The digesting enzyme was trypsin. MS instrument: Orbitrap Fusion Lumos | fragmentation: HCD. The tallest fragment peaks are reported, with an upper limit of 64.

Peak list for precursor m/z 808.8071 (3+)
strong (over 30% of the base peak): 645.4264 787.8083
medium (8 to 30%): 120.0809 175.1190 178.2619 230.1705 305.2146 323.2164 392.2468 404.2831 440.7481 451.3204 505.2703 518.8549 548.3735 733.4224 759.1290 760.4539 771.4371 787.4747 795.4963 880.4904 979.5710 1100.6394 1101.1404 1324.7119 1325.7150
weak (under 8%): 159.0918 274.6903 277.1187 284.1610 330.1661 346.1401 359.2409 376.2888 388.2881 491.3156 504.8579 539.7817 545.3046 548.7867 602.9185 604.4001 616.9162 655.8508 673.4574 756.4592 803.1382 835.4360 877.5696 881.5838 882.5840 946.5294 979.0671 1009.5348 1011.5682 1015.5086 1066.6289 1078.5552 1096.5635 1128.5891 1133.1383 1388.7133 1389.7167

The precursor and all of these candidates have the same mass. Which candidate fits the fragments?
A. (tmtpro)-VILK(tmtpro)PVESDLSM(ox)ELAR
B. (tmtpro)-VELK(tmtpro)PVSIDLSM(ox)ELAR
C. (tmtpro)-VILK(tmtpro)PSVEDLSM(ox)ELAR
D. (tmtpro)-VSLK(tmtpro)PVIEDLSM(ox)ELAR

Choose D, (tmtpro)-VSLK(tmtpro)PVIEDLSM(ox)ELAR.

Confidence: almost certain
Identified fragments: 175.1190 (y1) | 359.2409 (y3) | 835.4360 (y7) | 1388.7133 (y12) | 404.2831 (b1) | 491.3156 (b2) | 604.4001 (b3) | 518.8549 (b4++) | 616.9162 (b6++) | 673.4574 (b7++) | 795.4963 (b9++) | 771.4371 (y7-CH4SO) | 1015.5086 (y9-CH4SO) | 1128.5891 (y10-CH4SO) | 1324.7119 (y12-CH4SO) | 376.2888 (a1) | 787.4747 (prec-CH4SO+++) | 803.1382 (prec-NH3+++) | 305.2146 (tag ion) | 1325.7150 (y12-CH4SO iso1) | 1389.7167 (y12 iso1)
Probable co-eluting peptide: (tmtpro)-SPPFFESLTLDLQPPK(tmtpro) (3+, m/z 808.79): 451.3204 (y1) | 548.3735 (y2) | 645.4264 (y3) | 733.4224 (b4) | 880.4904 (b5) | 1009.5348 (b6) | 1096.5635 (b7)